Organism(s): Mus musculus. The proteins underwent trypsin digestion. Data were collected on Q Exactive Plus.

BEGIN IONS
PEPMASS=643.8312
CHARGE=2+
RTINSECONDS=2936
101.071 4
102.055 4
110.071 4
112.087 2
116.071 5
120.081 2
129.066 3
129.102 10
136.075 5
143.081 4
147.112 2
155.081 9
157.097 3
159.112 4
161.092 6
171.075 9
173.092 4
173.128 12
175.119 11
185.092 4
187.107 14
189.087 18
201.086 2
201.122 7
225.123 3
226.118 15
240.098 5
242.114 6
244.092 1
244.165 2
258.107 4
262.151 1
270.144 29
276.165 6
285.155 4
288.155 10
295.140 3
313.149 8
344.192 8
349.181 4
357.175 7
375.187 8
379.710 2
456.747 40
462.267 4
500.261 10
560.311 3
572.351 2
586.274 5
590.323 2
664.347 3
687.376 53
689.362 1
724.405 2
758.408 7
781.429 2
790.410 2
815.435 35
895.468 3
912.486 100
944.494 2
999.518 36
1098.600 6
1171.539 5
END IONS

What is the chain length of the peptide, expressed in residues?
13 residues.

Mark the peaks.
ion	m/z
y1+ +R	175.119
y2+ +S	262.151
y3+ +S	349.181
y4+ +L	462.267
y5+ +Q	590.323
y6+ +P	687.376
y6++	344.192
y7+ +A	758.408
y7++	379.710
y8+ +G	815.435
y9+ +P	912.486
y9++	456.747
y10+ +S	999.518
y10++	500.261
b2+ +ST	189.087
b3+ +V	288.155
b4+ +S	375.187
y9-NH3+	895.468
b2-H2O+	171.075
b3-H2O+	270.144
b4-H2O+	357.175
a2+	161.092
internal GA	129.066
internal PG	155.081
internal SP-CO	157.097
internal VS-CO	159.112
internal TV-CO	173.128
internal SP	185.092
internal VS	187.107
internal TV	201.122
internal PQ	226.118
internal SPG	242.114
internal SPGA	313.149
immonium Q	101.071
immonium R-NH3	112.087

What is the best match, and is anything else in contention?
{"STVSPGAPQLSSR": "90%"}

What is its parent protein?
Centrosomal protein of 68 kDa (Cep68, Q8C0D9), residues 168 to 180.

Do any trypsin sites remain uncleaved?
None present.

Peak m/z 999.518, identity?
mz=999.518; ion=y10+; description=the last 10 residues (SPGAPQLSSR), charge 1+